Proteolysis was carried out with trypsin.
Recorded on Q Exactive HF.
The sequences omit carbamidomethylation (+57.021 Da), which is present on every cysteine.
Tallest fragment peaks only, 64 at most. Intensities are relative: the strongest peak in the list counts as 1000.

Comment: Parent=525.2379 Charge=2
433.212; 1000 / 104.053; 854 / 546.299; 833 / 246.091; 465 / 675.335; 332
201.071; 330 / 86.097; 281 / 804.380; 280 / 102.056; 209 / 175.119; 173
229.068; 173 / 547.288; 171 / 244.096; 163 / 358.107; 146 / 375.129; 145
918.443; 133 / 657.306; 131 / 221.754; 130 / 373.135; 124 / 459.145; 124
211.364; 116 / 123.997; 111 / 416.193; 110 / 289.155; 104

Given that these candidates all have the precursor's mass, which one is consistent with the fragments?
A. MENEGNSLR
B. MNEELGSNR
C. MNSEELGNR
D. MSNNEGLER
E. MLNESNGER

Answer: B
Looking at matched b and y ions, we get 5 for A, 8 for B, 4 for C, 2 for D and 2 for E.

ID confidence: 99%
Fragment annotation: y4 433.212 | imm. M 104.053 | y5 546.299 | b2 246.091 | y6 675.335 | imm. L/I 86.097 | y7 804.380 | imm. E 102.056 | y1 175.119 | b2-NH3 229.068 | b3-NH3 358.107 | b3 375.129 | y8 918.443 | internal NEE 373.135 | y4-NH3 416.193